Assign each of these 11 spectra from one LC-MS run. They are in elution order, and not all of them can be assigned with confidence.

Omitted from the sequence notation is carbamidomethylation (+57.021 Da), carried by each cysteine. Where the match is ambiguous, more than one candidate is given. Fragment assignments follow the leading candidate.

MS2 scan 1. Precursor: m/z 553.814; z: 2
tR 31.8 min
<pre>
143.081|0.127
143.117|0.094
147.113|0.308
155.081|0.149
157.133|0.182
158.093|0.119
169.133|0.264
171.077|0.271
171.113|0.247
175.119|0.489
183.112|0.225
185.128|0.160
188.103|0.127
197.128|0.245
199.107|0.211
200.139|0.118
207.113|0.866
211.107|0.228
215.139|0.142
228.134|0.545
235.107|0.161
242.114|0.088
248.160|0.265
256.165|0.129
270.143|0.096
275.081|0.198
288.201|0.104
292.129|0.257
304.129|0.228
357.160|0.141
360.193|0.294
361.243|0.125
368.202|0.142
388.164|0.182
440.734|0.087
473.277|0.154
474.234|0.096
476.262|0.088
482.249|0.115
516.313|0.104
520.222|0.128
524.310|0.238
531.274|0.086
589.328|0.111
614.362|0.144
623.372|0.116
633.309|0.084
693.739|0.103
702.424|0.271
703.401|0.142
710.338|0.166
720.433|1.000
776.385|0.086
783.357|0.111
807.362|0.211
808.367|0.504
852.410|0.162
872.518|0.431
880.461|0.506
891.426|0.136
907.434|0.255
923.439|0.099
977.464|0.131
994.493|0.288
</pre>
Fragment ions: 147.113 y1, 589.328 y5, 872.518 y8, 235.107 b2, 292.129 b3, 207.113 a2
Putative peptide: SFGILNEAKK
Posterior probability: 0.98
Explained intensity: 16%
Source protein: Laminin subunit alpha-2 (LAMA2, F1MMT2)

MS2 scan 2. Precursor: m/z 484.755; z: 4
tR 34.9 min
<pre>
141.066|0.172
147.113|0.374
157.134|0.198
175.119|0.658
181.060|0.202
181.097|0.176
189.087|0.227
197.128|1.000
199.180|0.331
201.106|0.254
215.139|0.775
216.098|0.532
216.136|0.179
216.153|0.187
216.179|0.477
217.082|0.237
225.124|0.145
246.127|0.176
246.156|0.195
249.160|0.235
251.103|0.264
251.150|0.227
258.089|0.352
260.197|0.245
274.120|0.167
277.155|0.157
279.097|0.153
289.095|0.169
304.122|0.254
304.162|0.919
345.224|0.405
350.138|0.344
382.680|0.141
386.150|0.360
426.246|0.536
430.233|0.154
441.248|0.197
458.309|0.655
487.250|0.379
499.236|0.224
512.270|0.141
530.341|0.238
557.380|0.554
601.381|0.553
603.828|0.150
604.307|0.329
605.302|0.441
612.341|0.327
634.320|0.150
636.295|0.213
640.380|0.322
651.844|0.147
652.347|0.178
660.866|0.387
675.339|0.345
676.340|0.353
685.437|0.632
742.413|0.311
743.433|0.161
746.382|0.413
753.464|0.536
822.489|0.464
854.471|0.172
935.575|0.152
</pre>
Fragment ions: 147.113 y1, 260.197 y2, 854.471 y7, 651.844 y11^2+, 216.136 b2, 487.250 b5, 634.320 b6, 652.347 y11^2+ iso1
Putative peptide: KSEAAFPDHVDTQHLIK
Posterior probability: 0.90
Explained intensity: 9%
Source protein: Tetratricopeptide repeat domain 8 (TTC8, F1N4X0)
Likely co-fragmented peptide: MPCQLHQVIVAR (3+), giving 175.119 y1, 246.156 y2, 345.224 y3, 458.309 y4, 557.380 y5, 685.437 y6, 822.489 y7, 935.575 y8

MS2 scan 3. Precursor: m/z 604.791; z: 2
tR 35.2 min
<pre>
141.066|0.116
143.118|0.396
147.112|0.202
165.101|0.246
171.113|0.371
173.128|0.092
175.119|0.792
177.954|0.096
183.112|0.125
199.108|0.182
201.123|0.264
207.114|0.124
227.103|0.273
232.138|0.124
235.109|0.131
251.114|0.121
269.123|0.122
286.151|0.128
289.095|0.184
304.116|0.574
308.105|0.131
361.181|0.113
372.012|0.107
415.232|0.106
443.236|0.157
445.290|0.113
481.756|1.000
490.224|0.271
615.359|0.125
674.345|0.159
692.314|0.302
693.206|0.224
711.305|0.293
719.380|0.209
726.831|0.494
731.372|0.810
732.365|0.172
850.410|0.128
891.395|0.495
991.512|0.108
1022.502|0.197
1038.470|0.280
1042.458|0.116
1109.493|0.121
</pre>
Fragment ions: 175.119 y1, 232.138 y2, 361.181 y3, 490.224 y4, 674.345 y6, 731.372 y7, 891.395 y8, 1038.470 y9, 1109.493 y10, 171.113 b2, 143.118 a2, 289.095 int. CGA
Putative peptide: VAFCGAIEEGR
Posterior probability: 0.99
Explained intensity: 38%
Source protein: Aldehyde dehydrogenase family 16 member A1 (ALDH16A1, A6QR56)

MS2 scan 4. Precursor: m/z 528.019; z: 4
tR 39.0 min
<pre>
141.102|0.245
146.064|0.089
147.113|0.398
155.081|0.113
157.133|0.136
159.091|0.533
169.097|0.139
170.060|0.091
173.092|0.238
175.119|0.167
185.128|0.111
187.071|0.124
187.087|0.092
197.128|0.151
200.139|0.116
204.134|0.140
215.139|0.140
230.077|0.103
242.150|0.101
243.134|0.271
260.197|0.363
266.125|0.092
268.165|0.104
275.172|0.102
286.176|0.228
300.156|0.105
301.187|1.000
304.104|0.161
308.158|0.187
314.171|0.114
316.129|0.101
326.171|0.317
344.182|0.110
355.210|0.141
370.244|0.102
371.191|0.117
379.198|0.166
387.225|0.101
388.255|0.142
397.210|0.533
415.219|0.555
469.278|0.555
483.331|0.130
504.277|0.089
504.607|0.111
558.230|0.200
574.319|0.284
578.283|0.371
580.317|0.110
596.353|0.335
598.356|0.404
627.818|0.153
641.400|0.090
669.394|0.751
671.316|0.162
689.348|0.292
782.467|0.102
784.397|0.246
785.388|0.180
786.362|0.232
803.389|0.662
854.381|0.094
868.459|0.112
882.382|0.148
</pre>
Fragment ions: 147.113 y1, 204.134 y2, 301.187 y3, 469.278 y5, 784.397 y7, 578.283 b10^2+, 627.818 b11^2+, 159.091 imm. W
Putative peptide: LRDVTHSTMNVAWEPAPGK
Posterior probability: 0.90
Explained intensity: 24%
Source protein: Collagen alpha-1(XII) chain (COL12A1, F1N401)
Likely co-fragmented peptide: KVAAIDALNDGELQK (3+), giving 275.172 y2, 370.244 b4, 388.255 y3, 483.331 b5, 574.319 y5, 598.356 b6, 669.394 b7, 689.348 y6, 803.389 y7

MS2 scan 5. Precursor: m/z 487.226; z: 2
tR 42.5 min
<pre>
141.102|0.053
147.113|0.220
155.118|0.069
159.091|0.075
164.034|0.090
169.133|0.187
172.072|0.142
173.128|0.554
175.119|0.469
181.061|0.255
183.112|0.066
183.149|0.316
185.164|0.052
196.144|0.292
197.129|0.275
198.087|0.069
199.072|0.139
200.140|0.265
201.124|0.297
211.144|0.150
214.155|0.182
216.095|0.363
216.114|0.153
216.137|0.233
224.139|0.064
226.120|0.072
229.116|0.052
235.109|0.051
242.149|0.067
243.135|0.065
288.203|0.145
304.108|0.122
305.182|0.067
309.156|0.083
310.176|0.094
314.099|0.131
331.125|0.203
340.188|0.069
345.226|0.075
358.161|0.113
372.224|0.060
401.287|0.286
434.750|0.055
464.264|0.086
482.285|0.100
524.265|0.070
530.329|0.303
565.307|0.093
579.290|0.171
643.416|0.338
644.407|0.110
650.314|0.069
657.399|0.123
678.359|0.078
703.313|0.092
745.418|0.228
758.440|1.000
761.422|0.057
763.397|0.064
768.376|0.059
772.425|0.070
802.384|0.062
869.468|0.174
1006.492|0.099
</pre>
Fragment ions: 147.113 y1, 310.176 y2, 703.313 y5, 802.384 y6, 172.072 b2
Putative peptide: GNVMDFYK
Posterior probability: 0.90
Explained intensity: 6%
Source protein: Glucocorticoid receptor (NR3C1, A0A3Q1M7I4)

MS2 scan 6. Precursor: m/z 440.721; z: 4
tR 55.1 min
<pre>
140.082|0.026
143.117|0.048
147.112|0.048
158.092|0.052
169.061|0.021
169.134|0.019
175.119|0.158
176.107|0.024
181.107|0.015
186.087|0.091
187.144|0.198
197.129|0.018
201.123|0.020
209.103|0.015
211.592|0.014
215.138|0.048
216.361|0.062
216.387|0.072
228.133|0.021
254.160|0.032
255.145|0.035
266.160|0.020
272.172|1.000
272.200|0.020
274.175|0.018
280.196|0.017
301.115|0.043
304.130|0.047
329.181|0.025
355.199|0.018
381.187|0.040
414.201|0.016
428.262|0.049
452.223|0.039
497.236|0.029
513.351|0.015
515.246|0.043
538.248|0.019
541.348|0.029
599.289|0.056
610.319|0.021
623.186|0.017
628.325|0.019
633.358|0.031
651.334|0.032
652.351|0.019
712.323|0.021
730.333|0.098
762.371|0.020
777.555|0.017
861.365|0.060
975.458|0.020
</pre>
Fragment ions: 175.119 y1, 272.172 y2, 652.351 y5, 215.138 b2, 329.181 b3, 515.246 b5, 628.325 b6, 158.092 y1-17, 254.160 y2-18, 255.145 y2-17, 197.129 b2-18, 497.236 b5-18, 610.319 b6-18, 187.144 a2, 181.107 int. AH-28, 186.087 int. NA, 209.103 int. AH, 228.133 int. LN, 266.160 int. HK, 301.115 int. NAD, 381.187 int. HKD, 414.201 int. LNAD, 452.223 int. AHKD
Putative peptide: TLNADLMMFAHKDPR
Posterior probability: 0.99
Explained intensity: 68%
Source protein: Laminin subunit alpha-2 (LAMA2, F1MMT2)

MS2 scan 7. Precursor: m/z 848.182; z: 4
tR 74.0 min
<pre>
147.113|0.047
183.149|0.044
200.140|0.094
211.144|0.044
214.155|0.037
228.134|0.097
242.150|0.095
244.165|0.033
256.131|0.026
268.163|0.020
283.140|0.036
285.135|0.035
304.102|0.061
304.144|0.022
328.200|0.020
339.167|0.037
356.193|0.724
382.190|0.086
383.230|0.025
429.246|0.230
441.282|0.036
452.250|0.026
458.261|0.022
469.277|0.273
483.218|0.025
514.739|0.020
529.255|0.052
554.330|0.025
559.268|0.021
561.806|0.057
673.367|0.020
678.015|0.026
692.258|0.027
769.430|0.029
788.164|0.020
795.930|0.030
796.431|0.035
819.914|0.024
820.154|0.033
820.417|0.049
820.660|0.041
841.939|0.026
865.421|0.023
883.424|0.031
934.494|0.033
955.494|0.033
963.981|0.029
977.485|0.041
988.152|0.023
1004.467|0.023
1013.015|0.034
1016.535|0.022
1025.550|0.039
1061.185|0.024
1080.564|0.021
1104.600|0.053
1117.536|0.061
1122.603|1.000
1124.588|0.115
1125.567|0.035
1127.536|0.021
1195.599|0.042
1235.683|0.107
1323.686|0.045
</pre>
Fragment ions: 147.113 y1, 429.246 y4, 841.939 y15^2+, 934.494 y17^2+, 819.914 y30^4+, 211.144 b2, 268.163 b3, 1117.536 b11, 865.421 b9-18, 183.149 a2
Putative peptide: LPGPTVCASYALEYGKGELEIQRDALEPGQK
Posterior probability: 0.90
Explained intensity: 12%
Source protein: Adenine phosphoribosyltransferase (APRT, Q56JW4)

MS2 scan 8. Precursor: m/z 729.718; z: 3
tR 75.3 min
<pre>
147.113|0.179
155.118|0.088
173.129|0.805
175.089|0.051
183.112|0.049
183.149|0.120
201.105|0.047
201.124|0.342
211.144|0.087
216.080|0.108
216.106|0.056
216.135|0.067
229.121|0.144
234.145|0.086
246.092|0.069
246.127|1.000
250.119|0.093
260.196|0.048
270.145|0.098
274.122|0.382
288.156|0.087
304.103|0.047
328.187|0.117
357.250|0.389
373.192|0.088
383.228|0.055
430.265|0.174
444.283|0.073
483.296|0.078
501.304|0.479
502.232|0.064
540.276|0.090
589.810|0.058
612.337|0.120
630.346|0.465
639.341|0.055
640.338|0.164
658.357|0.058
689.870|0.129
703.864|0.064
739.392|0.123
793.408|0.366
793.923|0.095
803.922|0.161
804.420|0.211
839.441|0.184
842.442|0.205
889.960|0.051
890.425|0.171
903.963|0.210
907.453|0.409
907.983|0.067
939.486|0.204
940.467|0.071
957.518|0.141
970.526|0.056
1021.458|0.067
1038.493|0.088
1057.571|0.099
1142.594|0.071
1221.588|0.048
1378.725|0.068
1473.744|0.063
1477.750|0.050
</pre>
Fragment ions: 147.113 y1, 234.145 y2, 430.265 y4, 658.357 y6, 842.442 y8, 970.526 y9, 1057.571 y10, 1473.744 y14, 793.923 y15^2+, 907.983 y17^2+, 957.518 y18^2+, 274.122 b2, 373.192 b3, 502.232 b4, 216.135 y2-18, 246.127 a2, 328.187 int. VEV
Putative peptide: CIVEVISDTLSKPSPMPVSK
Posterior probability: 0.99
Explained intensity: 29%
Source protein: Chromogranin-A (CHGA, P05059)

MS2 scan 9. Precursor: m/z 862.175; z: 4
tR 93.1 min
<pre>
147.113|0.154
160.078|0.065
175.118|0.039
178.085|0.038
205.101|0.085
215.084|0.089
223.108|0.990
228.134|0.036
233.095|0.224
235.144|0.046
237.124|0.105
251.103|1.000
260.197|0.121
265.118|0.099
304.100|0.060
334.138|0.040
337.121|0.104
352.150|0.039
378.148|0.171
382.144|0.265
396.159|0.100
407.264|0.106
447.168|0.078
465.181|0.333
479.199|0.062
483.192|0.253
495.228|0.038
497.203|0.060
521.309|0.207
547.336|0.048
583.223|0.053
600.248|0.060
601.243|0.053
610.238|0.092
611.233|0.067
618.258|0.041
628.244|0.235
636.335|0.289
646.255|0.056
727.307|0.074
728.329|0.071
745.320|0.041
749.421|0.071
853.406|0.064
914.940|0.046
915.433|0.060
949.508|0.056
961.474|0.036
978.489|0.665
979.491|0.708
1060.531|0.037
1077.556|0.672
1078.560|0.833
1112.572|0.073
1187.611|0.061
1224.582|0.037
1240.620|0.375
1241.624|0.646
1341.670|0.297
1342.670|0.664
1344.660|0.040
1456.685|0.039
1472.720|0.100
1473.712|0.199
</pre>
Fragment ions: 147.113 y1, 547.336 y4, 1187.611 y9, 914.940 y15^2+, 949.508 b10, 1112.572 b11, 915.433 y15^2+ iso1
Putative peptide: LITHALGGEGYLNFMGNEFGHPEWLDFPRK
Posterior probability: 0.60
Likely co-fragmented peptide: SYMTYVDNIDNFLK (2+), giving 251.103 b2, 260.197 y2, 382.144 b3, 407.264 y3, 483.192 b4, 521.309 y4, 636.335 y5, 646.255 b5, 745.320 b6, 749.421 y6, 978.489 y8, 1077.556 y9, 1240.620 y10, 1341.670 y11

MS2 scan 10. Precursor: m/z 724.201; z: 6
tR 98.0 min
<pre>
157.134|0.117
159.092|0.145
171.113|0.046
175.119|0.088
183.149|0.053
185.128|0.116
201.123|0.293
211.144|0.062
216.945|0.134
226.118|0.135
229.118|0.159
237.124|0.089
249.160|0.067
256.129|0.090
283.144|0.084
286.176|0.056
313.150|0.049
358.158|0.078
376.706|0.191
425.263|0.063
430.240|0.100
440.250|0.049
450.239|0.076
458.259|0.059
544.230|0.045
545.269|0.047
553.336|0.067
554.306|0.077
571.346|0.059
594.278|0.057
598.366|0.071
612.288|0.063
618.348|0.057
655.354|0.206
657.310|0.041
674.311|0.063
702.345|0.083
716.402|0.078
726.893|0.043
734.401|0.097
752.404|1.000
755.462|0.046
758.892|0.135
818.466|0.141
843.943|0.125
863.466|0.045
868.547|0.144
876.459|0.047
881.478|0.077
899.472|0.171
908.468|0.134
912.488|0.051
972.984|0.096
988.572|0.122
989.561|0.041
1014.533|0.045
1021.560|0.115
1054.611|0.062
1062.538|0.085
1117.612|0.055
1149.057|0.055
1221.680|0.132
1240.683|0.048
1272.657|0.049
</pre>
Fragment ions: 175.119 y1, 425.263 y3, 554.306 y4, 655.354 y5, 752.404 y6, 376.706 y6^2+, 899.472 y7, 450.239 y7^2+, 1062.538 y8, 1272.657 y10, 185.128 b2, 286.176 b3, 458.259 b5, 571.346 b6, 734.401 b7, 881.478 b8, 440.250 b5-18, 553.336 b6-18, 716.402 b7-18, 863.466 b8-18, 157.134 a2, 183.149 int. PL-28, 211.144 int. PL
Putative peptide: LATTALYFTYSALEEEIDRNKDHPAFAPLYFPTELHR
Posterior probability: 0.90
Explained intensity: 45%
Source protein: heme oxygenase (biliverdin-producing) (HMOX2, F1MTY9)
Likely co-fragmented peptide: DLEEGILALM[+15.9949]RELEDGTPR (3+), giving 229.118 b2, 358.158 b3, 430.240 y4, 545.269 y5, 657.310 b6, 674.311 y6

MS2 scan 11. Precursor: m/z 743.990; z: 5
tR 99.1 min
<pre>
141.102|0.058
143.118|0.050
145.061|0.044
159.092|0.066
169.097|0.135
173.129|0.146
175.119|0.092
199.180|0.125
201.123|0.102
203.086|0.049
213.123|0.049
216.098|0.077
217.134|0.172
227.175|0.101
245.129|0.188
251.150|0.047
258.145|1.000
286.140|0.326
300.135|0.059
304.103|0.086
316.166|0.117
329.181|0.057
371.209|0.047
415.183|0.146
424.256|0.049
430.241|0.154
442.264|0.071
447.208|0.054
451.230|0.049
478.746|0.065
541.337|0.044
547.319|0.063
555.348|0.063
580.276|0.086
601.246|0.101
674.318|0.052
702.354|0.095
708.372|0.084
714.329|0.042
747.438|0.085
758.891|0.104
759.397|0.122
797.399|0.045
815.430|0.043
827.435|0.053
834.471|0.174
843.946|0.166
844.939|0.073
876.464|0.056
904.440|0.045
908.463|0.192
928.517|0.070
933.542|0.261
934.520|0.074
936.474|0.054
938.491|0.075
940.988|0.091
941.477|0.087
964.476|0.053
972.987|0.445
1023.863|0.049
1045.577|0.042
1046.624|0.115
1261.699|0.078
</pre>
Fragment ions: 175.119 y1, 451.230 y3, 580.276 y4, 708.372 y5, 478.746 y7^2+, 827.435 y21^3+, 1023.863 y27^3+, 245.129 b2, 316.166 b3, 447.208 b4, 217.134 a2
Putative peptide: FPAMSLSGLFANAVLRAQHLHQLAADTFKEFER
Posterior probability: 0.90
Explained intensity: 14%

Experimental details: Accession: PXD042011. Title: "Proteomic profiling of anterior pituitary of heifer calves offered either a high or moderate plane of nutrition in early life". Organism: Bos taurus. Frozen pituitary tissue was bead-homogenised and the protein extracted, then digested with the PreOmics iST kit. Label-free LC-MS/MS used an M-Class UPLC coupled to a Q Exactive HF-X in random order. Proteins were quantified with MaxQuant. Sample details: material: anterior pituitary; time: 21 weeks of age. Peptides were produced with trypsin as the protease. Fragmented by HCD.